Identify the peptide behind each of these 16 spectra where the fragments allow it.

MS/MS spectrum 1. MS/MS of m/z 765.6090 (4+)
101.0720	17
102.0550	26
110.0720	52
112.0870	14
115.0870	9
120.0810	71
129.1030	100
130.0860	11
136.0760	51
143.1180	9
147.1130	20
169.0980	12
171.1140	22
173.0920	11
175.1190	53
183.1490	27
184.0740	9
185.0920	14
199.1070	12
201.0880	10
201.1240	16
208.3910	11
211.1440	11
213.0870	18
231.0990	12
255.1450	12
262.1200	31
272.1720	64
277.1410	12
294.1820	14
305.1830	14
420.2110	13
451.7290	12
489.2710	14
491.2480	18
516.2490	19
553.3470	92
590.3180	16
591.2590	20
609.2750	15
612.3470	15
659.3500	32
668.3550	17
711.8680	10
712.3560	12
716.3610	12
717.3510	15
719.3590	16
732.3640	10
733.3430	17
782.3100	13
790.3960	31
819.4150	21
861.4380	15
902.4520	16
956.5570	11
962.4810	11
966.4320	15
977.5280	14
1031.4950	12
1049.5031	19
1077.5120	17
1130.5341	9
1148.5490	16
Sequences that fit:
#1 RSS(ph)IHQQQQHNGGPTS(ph)PTSSTKPALPR isolated at M+2 [very low]
#2 RS(ph)SIHQQQQHNGGPTS(ph)PTSSTKPALPR isolated at M+2 [very low]
Explained peaks for the first candidate: 101.0720: Q immonium | 110.0720: H immonium | 112.0870: R-NH3 immonium | 175.1190: y1 | 255.1450: y2-NH3 | 272.1720: y2 | 553.3470: y5 | 612.3470: y12-H3PO4++ | 819.4150: b7-H3PO4 | 956.5570: y9

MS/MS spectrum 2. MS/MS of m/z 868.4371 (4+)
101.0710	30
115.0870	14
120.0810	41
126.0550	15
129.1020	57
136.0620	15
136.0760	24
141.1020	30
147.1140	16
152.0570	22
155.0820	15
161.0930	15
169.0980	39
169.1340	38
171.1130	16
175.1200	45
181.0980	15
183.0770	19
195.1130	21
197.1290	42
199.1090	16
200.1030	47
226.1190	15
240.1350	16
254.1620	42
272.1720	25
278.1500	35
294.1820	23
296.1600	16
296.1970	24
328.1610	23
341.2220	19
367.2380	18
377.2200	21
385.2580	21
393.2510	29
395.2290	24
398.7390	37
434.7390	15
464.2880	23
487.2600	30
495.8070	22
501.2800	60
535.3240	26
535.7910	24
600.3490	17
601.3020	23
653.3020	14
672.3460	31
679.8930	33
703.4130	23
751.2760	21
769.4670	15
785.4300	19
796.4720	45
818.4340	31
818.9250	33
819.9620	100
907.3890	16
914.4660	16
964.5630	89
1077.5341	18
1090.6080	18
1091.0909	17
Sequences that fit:
#1 RPS(ph)SENPPS(ph)PTVPAPPVVAAPPTVPAPVVPASAR isolated at M+1 [very low]
#2 RPSS(ph)ENPPS(ph)PTVPAPPVVAAPPTVPAPVVPASAR isolated at M+1 [very low]
Explained peaks for the first candidate: 175.1200: y1 | 240.1350: internal-AAP | 254.1620: b2 | 278.1500: internal-PPT-H2O | 294.1820: internal-PPV | 296.1600: internal-PPT | 296.1970: internal-PVV | 341.2220: internal-VVAA | 367.2380: internal-PVVA | 393.2510: internal-PPVV | 395.2290: internal-PTVP | 398.7390: y8++ | 464.2880: internal-PPVVA | 501.2800: y5 | 535.3240: internal-PPVVAA | 600.3490: y6 | 653.3020: b6-H3PO4 | 679.8930: y14++ | 751.2760: b6 | 796.4720: y8 | 964.5630: y10

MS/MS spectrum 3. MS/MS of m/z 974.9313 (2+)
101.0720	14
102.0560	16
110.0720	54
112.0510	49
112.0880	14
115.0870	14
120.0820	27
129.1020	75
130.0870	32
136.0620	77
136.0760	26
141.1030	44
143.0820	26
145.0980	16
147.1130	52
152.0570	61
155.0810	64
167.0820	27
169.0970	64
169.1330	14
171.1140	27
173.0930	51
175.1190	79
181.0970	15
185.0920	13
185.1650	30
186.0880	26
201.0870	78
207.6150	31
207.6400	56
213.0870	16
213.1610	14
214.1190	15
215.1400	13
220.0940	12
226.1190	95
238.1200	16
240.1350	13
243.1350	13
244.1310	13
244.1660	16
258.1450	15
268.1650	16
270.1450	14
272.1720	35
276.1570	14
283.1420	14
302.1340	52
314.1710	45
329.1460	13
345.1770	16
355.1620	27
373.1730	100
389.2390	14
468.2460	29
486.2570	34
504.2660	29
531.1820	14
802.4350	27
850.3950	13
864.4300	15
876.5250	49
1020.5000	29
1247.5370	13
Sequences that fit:
#1 ATAEIVAADASS(ph)NYDLEK isolated at M+1 [medium]
#2 ATAEIVAADAS(ph)SNYDLEK isolated at M+1 [very low]
Explained peaks for the first candidate: 102.0560: E immonium | 129.1020: y1-H2O | 130.0870: y1-NH3 | 136.0760: Y immonium | 145.0980: a2 | 147.1130: y1 | 155.0810: b2-H2O | 173.0930: b2 | 226.1190: b3-H2O | 244.1310: b3 | 258.1450: y2-H2O | 276.1570: y2 | 302.1340: internal-TAE | 314.1710: internal-AEI | 329.1460: internal-AADA | 345.1770: a4 | 355.1620: b4-H2O | 373.1730: b4 | 389.2390: y3 | 468.2460: b5-H2O | 486.2570: b5 | 504.2660: y4 | 850.3950: y7-H3PO4

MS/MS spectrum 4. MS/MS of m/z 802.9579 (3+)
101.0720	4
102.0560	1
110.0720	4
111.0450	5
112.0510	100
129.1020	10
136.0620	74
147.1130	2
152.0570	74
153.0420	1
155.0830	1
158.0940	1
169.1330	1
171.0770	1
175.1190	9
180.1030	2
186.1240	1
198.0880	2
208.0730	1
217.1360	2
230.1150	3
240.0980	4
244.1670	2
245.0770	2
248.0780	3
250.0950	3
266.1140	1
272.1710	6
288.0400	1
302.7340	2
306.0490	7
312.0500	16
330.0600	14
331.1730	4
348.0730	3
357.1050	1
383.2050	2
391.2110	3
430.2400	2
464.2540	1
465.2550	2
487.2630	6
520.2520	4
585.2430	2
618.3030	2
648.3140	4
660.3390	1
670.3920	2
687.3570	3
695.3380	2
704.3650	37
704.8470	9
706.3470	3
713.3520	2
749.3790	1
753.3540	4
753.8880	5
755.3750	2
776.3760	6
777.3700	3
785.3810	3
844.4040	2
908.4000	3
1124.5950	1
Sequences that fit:
#1 RYAEQQGS(ph)DDEDESMGVSS(ph)R isolated at M+1 [very low]
#2 RYAEQQGSDDEDES(ph)MGVSS(ph)R isolated at M+1 [very low]
#3 RYAEQQGS(ph)DDEDESMGVS(ph)SR isolated at M+1 [very low]
#4 RYAEQQGSDDEDES(ph)MGVS(ph)SR isolated at M+1 [very low]
Explained peaks for the first candidate: 101.0720: Q immonium | 102.0560: E immonium | 158.0940: y1-NH3 | 175.1190: y1 | 331.1730: y3-H3PO4 | 391.2110: b3 | 430.2400: y4-H3PO4 | 487.2630: y5-H3PO4 | 520.2520: b4 | 585.2430: y5 | 618.3030: y6-H3PO4 | 648.3140: b5 | 776.3760: b6

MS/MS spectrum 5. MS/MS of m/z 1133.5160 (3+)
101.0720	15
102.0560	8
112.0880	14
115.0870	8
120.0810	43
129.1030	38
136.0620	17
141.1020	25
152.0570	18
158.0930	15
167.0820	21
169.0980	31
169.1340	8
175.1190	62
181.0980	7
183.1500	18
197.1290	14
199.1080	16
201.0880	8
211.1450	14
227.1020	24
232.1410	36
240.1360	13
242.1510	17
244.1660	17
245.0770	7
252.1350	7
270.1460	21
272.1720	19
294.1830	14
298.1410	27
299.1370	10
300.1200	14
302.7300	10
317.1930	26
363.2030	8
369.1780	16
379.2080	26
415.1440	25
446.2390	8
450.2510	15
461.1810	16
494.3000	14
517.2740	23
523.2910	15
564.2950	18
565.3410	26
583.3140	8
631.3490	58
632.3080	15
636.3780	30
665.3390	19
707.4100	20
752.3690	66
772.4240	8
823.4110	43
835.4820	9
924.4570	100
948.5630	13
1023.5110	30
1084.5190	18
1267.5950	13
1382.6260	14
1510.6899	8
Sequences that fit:
#1 LS(ph)PTLAAAQLQLGPSDDEGADDEVTASTNAFGR isolated at M+1 [medium]
#2 LS(ph)PTLAAAQLQ(deam)LGPSDDEGADDEVTASTNAFGR [very low]
Explained peaks for the first candidate: 101.0720: Q immonium | 102.0560: E immonium | 112.0880: R-NH3 immonium | 120.0810: F immonium | 158.0930: y1-NH3 | 175.1190: y1 | 181.0980: internal-PT-H2O | 199.1080: internal-PT | 232.1410: y2 | 242.1510: internal-QL | 245.0770: internal-DE | 300.1200: internal-PSD | 379.2080: y3 | 415.1440: internal-PSDD | 450.2510: y4 | 461.1810: b4-H2O | 494.3000: b5-H3PO4 | 564.2950: y5 | 565.3410: b6-H3PO4 | 636.3780: b7-H3PO4 | 665.3390: y6 | 707.4100: b8-H3PO4 | 752.3690: y7 | 823.4110: y8 | 835.4820: b9-H3PO4 | 924.4570: y9 | 948.5630: b10-H3PO4 | 1023.5110: y10 | 1267.5950: y12 | 1382.6260: y13 | 1510.6899: y15

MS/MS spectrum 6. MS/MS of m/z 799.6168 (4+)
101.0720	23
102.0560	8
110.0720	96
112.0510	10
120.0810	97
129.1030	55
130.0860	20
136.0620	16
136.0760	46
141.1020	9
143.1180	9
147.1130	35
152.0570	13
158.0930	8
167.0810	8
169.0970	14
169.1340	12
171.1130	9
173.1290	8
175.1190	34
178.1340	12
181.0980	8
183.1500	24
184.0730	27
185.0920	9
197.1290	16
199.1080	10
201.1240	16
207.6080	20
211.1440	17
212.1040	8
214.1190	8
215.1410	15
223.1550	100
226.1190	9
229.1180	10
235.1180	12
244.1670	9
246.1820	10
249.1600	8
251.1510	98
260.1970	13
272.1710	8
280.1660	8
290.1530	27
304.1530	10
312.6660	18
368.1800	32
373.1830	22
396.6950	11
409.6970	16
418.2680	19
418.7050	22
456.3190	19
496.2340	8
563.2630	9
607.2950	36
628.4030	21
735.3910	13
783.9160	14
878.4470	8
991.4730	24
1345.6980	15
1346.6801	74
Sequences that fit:
#1 SREPHQTYGS(ph)LSTFHGTGAFGTS(ph)PISALK isolated at M+1 [very low]
#2 SREPHQTYGSLSTFHGTGAFGT(ph)S(ph)PISALK isolated at M+1 [very low]
#3 SREPHQTYGS(ph)LSTFHGTGAFGT(ph)SPISALK isolated at M+1 [very low]
#4 SREPHQTYGS(ph)LS(ph)TFHGTGAFGTSPISALK isolated at M+1 [very low]
Explained peaks for the first candidate: 101.0720: Q immonium | 102.0560: E immonium | 110.0720: H immonium | 120.0810: F immonium | 129.1030: y1-H2O | 130.0860: y1-NH3 | 136.0760: Y immonium | 147.1130: y1 | 201.1240: y4-NH3++ | 260.1970: y2 | 304.1530: b5++ | 368.1800: b6++ | 373.1830: b3 | 409.6970: b7-H2O++ | 418.2680: y4 | 418.7050: b7++ | 563.2630: b10-H3PO4++ | 607.2950: b5 | 628.4030: y6 | 878.4470: y8-H2O

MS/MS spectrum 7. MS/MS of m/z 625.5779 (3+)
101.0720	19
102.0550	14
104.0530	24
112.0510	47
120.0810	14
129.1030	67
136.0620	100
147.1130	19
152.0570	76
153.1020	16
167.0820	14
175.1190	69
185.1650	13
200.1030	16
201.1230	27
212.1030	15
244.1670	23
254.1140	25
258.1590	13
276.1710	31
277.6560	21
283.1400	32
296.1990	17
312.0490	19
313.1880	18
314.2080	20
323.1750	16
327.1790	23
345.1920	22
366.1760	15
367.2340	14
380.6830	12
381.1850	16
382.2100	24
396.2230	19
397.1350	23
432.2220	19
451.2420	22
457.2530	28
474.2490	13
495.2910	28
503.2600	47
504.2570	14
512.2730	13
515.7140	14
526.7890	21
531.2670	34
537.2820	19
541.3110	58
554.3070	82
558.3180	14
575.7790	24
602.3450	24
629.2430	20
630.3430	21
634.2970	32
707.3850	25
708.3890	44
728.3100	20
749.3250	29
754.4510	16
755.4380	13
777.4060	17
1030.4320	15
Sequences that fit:
#1 RTS(ph)FGVTS(ph)EDMAQER isolated at M+1 [low]
#2 RTS(ph)FGVT(ph)SEDMAQER isolated at M+1 [very low]
#3 RT(ph)SFGVTS(ph)EDMAQER isolated at M+1 [very low]
#4 RT(ph)SFGVT(ph)SEDMAQER isolated at M+1 [very low]
Explained peaks for the first candidate: 101.0720: Q immonium | 102.0550: E immonium | 104.0530: M immonium | 120.0810: F immonium | 175.1190: y1 | 258.1590: b2 | 327.1790: b3-H3PO4 | 432.2220: y3 | 474.2490: b4-H3PO4 | 503.2600: y4 | 531.2670: b5-H3PO4 | 629.2430: b5 | 630.3430: b6-H3PO4 | 634.2970: y5 | 728.3100: b6 | 749.3250: y6

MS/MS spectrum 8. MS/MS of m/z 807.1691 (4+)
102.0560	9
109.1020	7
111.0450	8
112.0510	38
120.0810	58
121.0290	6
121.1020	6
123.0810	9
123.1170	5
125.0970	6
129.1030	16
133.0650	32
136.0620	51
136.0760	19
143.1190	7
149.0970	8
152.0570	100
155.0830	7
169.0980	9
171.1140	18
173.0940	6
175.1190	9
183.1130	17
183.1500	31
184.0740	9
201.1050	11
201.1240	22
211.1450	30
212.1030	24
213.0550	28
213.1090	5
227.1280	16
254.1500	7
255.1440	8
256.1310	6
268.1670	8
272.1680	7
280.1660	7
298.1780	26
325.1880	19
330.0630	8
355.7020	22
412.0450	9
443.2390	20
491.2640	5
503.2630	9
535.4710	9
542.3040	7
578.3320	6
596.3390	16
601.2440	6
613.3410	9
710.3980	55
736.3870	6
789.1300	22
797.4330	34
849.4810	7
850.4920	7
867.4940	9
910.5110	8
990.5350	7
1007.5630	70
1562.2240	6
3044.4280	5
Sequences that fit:
#1 VATPNISALPLS(ph)PGS(ph)PGIVTAIPLSPAVGNPR isolated at M+2 [low]
#2 VATPNISALPLSPGS(ph)PGIVT(ph)AIPLSPAVGNPR isolated at M+2 [low]
#3 VATPNISALPLS(ph)PGSPGIVT(ph)AIPLSPAVGNPR isolated at M+2 [very low]
Explained peaks for the first candidate: 143.1190: a2 | 171.1140: b2 | 175.1190: y1 | 254.1500: b3-H2O | 255.1440: y2-NH3 | 256.1310: internal-SPA | 268.1670: internal-PGI | 272.1680: y2 | 280.1660: internal-PLS-H2O | 298.1780: internal-PLS | 325.1880: internal-PNI | 355.7020: y7++ | 443.2390: y4 | 542.3040: y5 | 578.3320: b6-H2O | 596.3390: b6 | 613.3410: y6 | 710.3980: y7 | 736.3870: b8-H2O | 797.4330: y8 | 849.4810: b9-H2O | 850.4920: b9-H2O M+1 | 867.4940: b9 | 910.5110: y9 | 990.5350: y20++ | 1007.5630: y10

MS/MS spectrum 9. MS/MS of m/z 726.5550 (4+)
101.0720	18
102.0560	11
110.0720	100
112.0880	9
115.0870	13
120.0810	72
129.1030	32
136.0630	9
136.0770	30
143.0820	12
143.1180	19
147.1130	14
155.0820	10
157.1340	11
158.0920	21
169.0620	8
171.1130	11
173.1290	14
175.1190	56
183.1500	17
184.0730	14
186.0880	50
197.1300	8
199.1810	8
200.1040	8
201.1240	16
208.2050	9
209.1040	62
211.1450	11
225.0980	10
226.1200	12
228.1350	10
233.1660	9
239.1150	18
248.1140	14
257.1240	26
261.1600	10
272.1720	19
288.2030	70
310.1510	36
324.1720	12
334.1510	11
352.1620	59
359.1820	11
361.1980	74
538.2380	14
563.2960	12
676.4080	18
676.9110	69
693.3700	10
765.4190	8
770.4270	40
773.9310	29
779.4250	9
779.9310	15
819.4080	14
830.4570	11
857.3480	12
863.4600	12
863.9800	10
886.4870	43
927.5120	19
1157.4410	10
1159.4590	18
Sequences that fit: no confident match

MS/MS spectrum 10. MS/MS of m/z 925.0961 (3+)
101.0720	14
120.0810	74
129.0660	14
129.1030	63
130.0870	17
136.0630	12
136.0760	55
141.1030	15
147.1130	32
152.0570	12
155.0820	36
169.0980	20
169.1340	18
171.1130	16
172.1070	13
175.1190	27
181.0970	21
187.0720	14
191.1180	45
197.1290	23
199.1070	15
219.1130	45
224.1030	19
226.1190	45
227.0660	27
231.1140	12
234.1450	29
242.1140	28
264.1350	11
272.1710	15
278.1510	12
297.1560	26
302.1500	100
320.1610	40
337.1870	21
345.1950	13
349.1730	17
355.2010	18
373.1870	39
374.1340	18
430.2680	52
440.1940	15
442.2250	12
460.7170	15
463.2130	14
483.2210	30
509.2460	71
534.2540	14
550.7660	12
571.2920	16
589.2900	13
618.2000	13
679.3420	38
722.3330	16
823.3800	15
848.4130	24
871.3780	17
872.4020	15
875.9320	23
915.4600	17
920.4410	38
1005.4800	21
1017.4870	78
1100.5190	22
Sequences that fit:
#1 AFTAPGSLSFPGAAGELT(ph)PPTSTANSDK isolated at M+1 [fairly high]
Formula: C118H183N30O45P
Explained peaks: 101.0720: internal-GA-CO | 120.0810: F immonium | 129.0660: internal-GA | 129.1030: y1-H2O | 130.0870: y1-NH3 | 141.1030: internal-AP-CO | 147.1130: y1 | 155.0820: internal-PG | 169.0980: internal-AP | 171.1130: internal-PT-CO | 181.0970: internal-PT-H2O | 187.0720: internal-GE | 191.1180: a2 | 199.1070: internal-PT | 219.1130: b2 | 224.1030: internal-PGS-H2O | 226.1190: internal-APG | 242.1140: internal-PGS | 297.1560: internal-PGAA | 302.1500: b3-H2O | 320.1610: b3 | 349.1730: y3 | 355.2010: internal-PGSL | 373.1870: b4-H2O | 460.7170: y9++ | 463.2130: y4 | 483.2210: internal-PGAAGE | 509.2460: y10++ | 534.2540: y5 | 550.7660: y11-H3PO4++ | 722.3330: y7 | 823.3800: y8 | 848.4130: y18-H3PO4++ | 920.4410: y9 | 1017.4870: y10 | 1100.5190: y11-H3PO4

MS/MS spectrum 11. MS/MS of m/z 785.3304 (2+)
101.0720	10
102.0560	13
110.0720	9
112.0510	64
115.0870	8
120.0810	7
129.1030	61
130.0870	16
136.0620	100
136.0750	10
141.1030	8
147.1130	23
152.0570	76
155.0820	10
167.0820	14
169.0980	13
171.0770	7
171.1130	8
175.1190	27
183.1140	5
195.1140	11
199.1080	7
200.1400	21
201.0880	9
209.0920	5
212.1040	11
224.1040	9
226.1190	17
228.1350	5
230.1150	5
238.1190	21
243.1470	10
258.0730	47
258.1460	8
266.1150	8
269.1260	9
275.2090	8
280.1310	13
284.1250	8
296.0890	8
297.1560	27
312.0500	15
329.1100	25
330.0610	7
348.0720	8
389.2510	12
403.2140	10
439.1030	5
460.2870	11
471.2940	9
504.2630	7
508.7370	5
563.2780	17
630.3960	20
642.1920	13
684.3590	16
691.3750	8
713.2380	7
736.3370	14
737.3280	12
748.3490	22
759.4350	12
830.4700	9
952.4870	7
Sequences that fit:
#1 NLST(ph)GPGNPM(ox)TPMR isolated at M+1 [low]
#2 NLS(ph)TGPGNPM(ox)TPMR isolated at M+1 [very low]
Explained peaks for the first candidate: 175.1190: y1 | 200.1400: a2 | 228.1350: b2 | 297.1560: b3-H2O | 403.2140: y3 | 504.2630: y4 | 508.7370: y9++ | 748.3490: y6

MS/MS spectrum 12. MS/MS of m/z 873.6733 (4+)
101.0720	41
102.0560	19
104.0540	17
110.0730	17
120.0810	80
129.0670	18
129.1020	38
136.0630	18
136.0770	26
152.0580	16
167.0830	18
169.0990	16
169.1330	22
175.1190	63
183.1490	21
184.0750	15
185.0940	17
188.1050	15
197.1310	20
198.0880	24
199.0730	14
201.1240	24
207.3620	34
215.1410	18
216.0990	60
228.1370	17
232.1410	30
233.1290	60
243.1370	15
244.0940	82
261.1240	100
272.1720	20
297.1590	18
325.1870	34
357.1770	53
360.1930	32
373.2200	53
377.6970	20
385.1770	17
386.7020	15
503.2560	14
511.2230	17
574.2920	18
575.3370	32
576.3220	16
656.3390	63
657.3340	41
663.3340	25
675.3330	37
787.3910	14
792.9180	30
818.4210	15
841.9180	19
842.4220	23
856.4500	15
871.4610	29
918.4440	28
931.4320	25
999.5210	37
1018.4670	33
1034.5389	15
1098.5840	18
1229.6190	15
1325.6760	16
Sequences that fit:
#1 APYEITPVQVVPYVPSEAGS(ph)PPLSGSMPADTPR isolated at M+2 [low]
#2 APYEITPVQVVPYVPS(ph)EAGSPPLSGSMPADTPR isolated at M+2 [very low]
#3 APYEITPVQVVPY(ph)VPSEAGSPPLSGSMPADTPR isolated at M+2 [very low]
Explained peaks for the first candidate: 101.0720: Q immonium | 102.0560: E immonium | 104.0540: M immonium | 136.0770: Y immonium | 169.0990: b2 | 175.1190: y1 | 272.1720: y2 | 325.1870: internal-PVQ | 360.1930: internal-VPY | 373.2200: y3 | 503.2560: internal-PYEI | 574.2920: b5 | 656.3390: y6 | 657.3340: b6-H2O | 663.3340: y13++ | 675.3330: b6 | 787.3910: y7 | 871.4610: b8 | 918.4440: y19-H3PO4++ | 931.4320: y9 | 999.5210: b9 | 1018.4670: y10 | 1098.5840: b10 | 1325.6760: y13

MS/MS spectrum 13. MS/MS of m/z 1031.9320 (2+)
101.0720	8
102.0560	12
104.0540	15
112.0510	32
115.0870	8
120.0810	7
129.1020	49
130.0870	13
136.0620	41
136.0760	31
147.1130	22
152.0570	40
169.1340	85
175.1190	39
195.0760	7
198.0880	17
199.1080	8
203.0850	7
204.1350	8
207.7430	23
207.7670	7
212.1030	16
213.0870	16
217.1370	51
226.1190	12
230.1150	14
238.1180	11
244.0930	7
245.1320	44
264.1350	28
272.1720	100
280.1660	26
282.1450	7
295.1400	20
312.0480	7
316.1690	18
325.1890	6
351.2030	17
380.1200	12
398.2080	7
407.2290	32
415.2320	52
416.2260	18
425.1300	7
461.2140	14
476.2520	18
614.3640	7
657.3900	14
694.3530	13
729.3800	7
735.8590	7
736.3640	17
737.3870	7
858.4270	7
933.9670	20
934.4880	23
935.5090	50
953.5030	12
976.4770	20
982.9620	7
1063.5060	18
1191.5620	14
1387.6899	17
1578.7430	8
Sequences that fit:
#1 S(ph)QPTT(ph)PVQSPAEQAEGFK isolated at M+1 [medium]
#2 S(ph)QPT(ph)TPVQSPAEQAEGFK isolated at M+1 [very low]
Explained peaks for the first candidate: 101.0720: Q immonium | 102.0560: E immonium | 120.0810: F immonium | 129.1020: y1-H2O | 130.0870: y1-NH3 | 147.1130: y1 | 198.0880: b2-H3PO4 | 295.1400: b3-H3PO4 | 351.2030: y3 | 694.3530: y13++ | 735.8590: y14-H3PO4++ | 736.3640: y14-H3PO4++ M+1 | 976.4770: y9 | 1063.5060: y10 | 1191.5620: y11 | 1387.6899: y13

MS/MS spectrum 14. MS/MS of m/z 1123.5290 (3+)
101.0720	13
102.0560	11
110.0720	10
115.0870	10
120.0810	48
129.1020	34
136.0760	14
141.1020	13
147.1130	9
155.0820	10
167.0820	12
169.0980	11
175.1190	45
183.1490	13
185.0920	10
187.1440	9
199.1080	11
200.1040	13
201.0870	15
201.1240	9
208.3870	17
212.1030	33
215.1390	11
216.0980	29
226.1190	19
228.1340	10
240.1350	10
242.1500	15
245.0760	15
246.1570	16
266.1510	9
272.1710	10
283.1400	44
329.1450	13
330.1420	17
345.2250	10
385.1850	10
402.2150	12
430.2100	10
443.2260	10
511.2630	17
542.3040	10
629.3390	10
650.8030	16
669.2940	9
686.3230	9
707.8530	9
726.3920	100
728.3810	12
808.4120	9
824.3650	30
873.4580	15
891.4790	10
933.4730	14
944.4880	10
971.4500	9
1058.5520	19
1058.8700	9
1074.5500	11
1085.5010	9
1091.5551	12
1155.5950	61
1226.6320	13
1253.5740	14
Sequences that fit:
#1 SQNLNEKLEDELSTIQAEAPNAFPSGAS(ph)VAR isolated at M+2 [low]
#2 SQNLNEKLEDELSTIQ(deam)AEAPNAFPS(ph)GASVAR isolated at M+1 [very low]
#3 SQNLNEKLEDELSTIQAEAPNAFPS(ph)GASVAR isolated at M+2 [very low]
#4 SQNLN(deam)EKLEDELSTIQAEAPNAFPS(ph)GASVAR isolated at M+1 [very low]
Explained peaks for the first candidate: 101.0720: Q immonium | 102.0560: E immonium | 120.0810: F immonium | 141.1020: internal-AP-CO | 167.0820: internal-PS-H2O | 169.0980: internal-AP | 175.1190: y1 | 185.0920: internal-PS | 187.1440: internal-TI-CO | 200.1040: internal-QA | 201.0870: internal-AE | 201.1240: internal-LS | 212.1030: internal-PN | 215.1390: internal-TI | 216.0980: b2 | 228.1340: internal-NL | 242.1500: internal-IQ | 245.0760: internal-ED | 246.1570: y2 | 283.1400: internal-APN | 329.1450: internal-QAE | 330.1420: b3 | 345.2250: y3 | 430.2100: internal-PNAF | 443.2260: b4 | 542.3040: y6-H3PO4 | 629.3390: y7-H3PO4 | 650.8030: b11++ | 669.2940: b6-NH3 | 686.3230: b6 | 726.3920: y8-H3PO4 | 824.3650: y8 | 873.4580: y9-H3PO4 | 944.4880: y10-H3PO4 | 971.4500: y9 | 1058.5520: y11-H3PO4 | 1155.5950: y12-H3PO4 | 1226.6320: y13-H3PO4 | 1253.5740: y12

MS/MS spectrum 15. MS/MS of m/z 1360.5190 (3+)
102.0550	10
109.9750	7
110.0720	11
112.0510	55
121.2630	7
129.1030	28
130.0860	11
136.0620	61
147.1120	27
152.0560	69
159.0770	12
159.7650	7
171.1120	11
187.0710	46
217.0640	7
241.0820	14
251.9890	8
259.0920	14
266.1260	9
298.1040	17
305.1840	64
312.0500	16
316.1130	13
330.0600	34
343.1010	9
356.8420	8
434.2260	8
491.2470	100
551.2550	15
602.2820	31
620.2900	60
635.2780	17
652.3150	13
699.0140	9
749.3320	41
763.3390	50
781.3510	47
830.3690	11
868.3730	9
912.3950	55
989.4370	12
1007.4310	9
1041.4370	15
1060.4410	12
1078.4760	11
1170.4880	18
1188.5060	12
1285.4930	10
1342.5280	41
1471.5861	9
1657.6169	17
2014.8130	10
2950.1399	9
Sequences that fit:
#1 ETPTSHQPEAQDDVS(ph)M(ox)ADAGEEGEEGDEEYEEGEGTK isolated at M+1 [fairly high]
Formula: C159H237N42O80PS
Explained peaks: 102.0550: a1 | 110.0720: H immonium | 129.1030: y1-H2O | 130.0860: y1-NH3 | 147.1120: y1 | 159.0770: internal-GT | 187.0710: internal-AD | 241.0820: internal-EE-H2O | 259.0920: internal-EE | 266.1260: internal-HQ | 298.1040: internal-GEE-H2O | 305.1840: y3 | 316.1130: internal-GEE | 434.2260: y4 | 491.2470: y5 | 551.2550: internal-PTSHQ | 602.2820: y6-H2O | 620.2900: y6 | 635.2780: b6-H2O | 749.3320: y7 | 763.3390: b7-H2O | 781.3510: b7 | 912.3950: y8 | 989.4370: b9-H2O | 1007.4310: b9 | 1041.4370: y9 | 1078.4760: b10 | 1170.4880: y10 | 1188.5060: b11-H2O | 1285.4930: y11 | 1342.5280: y12 | 1471.5861: y13 | 1657.6169: y15

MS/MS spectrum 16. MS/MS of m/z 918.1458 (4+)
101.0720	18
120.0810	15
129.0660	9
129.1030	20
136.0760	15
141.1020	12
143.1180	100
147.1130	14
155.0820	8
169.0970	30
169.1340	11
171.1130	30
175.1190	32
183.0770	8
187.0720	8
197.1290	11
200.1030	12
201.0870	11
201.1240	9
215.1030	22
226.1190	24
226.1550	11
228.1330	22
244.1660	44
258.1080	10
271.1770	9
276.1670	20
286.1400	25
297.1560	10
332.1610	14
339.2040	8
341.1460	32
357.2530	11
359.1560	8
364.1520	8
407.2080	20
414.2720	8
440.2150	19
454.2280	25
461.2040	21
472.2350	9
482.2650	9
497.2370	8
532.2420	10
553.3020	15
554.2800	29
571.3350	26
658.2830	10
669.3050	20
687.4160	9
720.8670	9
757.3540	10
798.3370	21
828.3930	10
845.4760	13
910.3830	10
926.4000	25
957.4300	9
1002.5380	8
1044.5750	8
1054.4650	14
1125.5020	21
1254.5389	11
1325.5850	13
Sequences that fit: unknown

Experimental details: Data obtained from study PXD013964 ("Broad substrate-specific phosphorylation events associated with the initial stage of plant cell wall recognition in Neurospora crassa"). Sample organism: Neurospora crassa. Proteins were proteolysed with trypsin. Mass spectrometer used: Q Exactive.